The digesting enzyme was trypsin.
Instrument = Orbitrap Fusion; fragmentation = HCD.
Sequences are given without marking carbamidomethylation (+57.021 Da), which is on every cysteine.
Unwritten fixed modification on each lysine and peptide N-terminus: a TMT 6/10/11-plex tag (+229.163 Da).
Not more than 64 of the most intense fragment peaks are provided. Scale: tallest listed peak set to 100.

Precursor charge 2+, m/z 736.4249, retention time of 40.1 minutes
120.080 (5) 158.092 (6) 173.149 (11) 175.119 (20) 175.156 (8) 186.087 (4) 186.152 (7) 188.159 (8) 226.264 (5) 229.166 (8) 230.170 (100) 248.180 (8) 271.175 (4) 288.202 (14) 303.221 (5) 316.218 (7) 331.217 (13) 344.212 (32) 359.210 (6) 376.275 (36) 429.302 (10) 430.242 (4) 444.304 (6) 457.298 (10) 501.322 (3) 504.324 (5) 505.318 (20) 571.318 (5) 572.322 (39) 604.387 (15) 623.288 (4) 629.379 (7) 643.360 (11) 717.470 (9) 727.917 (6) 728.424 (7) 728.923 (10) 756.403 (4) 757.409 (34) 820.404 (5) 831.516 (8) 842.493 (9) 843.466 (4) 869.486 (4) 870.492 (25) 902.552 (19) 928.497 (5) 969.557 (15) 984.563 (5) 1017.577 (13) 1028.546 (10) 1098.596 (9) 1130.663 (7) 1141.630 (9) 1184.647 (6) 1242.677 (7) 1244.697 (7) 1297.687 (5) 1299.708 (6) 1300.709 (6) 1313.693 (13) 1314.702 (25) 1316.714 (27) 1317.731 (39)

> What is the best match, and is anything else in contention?
TLGQQLNAELR
Reliability: 99%

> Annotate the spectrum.
y1 = 175.119; y2 = 288.202; y7 = 843.466; y9 = 1028.546; y10 = 1141.630; y10^2+ = 571.318; b1 = 331.217; b2 = 444.304; b3 = 501.322; b4 = 629.379; b7 = 984.563; b9 = 1184.647; y1-17 = 158.092; y2-17 = 271.175; a1 = 303.221; precursor-17^2+ = 727.917; whole tag = 230.170; precursor-17^2+ M+1 = 728.424; precursor-17^2+ M+2 = 728.923

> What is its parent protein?
Capping protein, Arp2/3 and myosin-I linker protein 2 (CARMIL2, Q6F5E8), residues 1291 to 1301.

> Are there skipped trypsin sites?
Count: 0.

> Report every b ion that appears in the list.
b1, b2, b3, b4, b7 and b9.